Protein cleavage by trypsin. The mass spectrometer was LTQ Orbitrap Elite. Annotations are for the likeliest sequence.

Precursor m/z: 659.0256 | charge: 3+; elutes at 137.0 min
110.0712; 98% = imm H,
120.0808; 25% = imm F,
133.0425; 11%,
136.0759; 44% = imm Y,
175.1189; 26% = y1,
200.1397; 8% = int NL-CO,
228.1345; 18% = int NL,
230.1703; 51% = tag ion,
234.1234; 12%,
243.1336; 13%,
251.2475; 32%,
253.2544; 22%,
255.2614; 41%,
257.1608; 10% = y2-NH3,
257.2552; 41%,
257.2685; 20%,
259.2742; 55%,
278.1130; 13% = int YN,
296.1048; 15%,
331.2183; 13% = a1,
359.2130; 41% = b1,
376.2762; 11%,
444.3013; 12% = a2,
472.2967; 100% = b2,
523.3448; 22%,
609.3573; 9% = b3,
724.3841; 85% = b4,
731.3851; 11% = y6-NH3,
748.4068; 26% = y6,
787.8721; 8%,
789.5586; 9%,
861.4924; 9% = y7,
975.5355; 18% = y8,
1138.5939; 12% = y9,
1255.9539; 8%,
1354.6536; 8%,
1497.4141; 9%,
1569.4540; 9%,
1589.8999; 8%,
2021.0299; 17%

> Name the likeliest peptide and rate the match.
[TMT6plex]-ELHDIYNLNFVNVR
Confidence in the match: 0.99
Other possibilities: none

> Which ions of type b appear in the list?
b1, b2, b3 and b4.

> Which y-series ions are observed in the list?
y1, y6, y7, y8 and y9.

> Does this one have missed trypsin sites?
None were missed.

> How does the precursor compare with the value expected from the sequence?
The theoretical m/z is 659.0248, which gives an error of +1.2 ppm.